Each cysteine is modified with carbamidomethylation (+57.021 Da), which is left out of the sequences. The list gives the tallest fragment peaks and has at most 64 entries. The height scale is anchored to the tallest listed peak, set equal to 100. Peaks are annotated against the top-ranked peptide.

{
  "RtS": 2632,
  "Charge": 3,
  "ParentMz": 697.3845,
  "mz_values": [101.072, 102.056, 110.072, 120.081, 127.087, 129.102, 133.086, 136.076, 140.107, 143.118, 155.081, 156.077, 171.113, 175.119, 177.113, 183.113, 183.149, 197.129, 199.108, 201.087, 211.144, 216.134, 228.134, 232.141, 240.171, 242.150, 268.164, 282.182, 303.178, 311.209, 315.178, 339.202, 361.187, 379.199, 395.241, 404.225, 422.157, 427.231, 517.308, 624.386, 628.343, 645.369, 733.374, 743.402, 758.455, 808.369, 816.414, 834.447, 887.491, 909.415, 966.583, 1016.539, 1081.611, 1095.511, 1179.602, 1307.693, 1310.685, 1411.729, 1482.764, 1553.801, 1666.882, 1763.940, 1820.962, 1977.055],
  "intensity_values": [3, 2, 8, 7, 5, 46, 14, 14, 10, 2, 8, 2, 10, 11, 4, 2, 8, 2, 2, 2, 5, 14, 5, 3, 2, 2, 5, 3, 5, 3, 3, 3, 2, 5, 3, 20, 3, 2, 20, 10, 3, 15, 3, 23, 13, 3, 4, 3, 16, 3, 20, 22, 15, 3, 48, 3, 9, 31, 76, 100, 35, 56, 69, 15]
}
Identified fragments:
175.119 y1 +R
624.386 y5
966.583 y8 +SVR
1081.611 y9 +D
1310.685 y11 +ND
1411.729 y12 +T
1482.764 y13 +A
1553.801 y14 +A
1666.882 y15 +L
1763.940 y16 +P
1820.962 y17 +G
1977.055 y19 +GV
171.113 b2 +IG
1179.602 y10-NH3
733.374 y13-NH3++
143.118 a2
127.087 internal GP-CO
155.081 internal GP
183.149 internal PL-CO
211.144 internal PL
268.164 internal GPL
282.182 internal PLA
339.202 internal GPLA
Leading candidate: IGVGPLAATNDDSVRPPAK[Propionyl]R
How sure: 25%
Next best: something else (75%)
Precursor neutral mass: 2089.132 Da

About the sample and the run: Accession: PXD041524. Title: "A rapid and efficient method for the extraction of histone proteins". In terms of species, the sample is from Saccharomyces cerevisiae. The proteins underwent trypsin digestion. Data acquired on Q Exactive HF.